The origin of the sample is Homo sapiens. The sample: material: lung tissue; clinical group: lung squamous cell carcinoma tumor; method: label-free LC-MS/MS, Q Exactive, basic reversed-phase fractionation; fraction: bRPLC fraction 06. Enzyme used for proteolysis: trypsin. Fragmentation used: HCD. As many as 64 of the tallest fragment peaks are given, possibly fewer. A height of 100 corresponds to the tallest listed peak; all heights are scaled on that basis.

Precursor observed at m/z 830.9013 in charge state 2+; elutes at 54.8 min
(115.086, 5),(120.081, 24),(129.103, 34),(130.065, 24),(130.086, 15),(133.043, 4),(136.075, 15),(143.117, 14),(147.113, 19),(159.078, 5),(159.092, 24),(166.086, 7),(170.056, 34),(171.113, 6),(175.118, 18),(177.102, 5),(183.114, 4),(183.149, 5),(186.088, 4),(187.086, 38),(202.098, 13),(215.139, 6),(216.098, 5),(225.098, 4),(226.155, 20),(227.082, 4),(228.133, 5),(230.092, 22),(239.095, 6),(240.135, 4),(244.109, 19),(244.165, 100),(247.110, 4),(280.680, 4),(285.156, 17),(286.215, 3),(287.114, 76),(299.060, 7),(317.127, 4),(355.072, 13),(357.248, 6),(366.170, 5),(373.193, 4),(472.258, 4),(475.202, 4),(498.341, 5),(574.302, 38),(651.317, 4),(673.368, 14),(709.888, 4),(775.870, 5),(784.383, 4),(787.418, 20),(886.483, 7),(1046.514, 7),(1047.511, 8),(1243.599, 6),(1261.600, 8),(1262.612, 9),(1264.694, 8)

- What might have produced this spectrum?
  1. [+43.0058]-WGLGGTC[+57.0215]VNVGC[+57.0215]IPK | 0.99

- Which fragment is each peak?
  y1-H2O 129.103 | y1-NH3 130.086 | C(cam) immonium 133.043 | GL-CO internal 143.117 | y1 147.113 | GT internal 159.078 | W immonium 159.092 | GL internal 171.113 | a1 202.098 | GGT internal 216.098 | y2-H2O 226.155 | GLG internal 228.133 | b1 230.092 | y2 244.165 | GLGG internal 285.156 | b2 287.114 | VGC[+57.0215] internal 317.127 | y3 357.248 | y5 574.302 | y6 673.368 | y7 787.418 | y8 886.483 | y9 1046.514 | y9 13C 1047.511 | y12-H2O 1243.599 | y12 1261.600 | y12 13C 1262.612

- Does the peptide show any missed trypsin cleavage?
  No missed sites.

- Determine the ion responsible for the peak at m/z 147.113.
  For m/z 147.113, the assignment is y1: the last residue (K), charge 1+.

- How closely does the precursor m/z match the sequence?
  From the calculated m/z, 830.9003, an error of +1.2 ppm follows.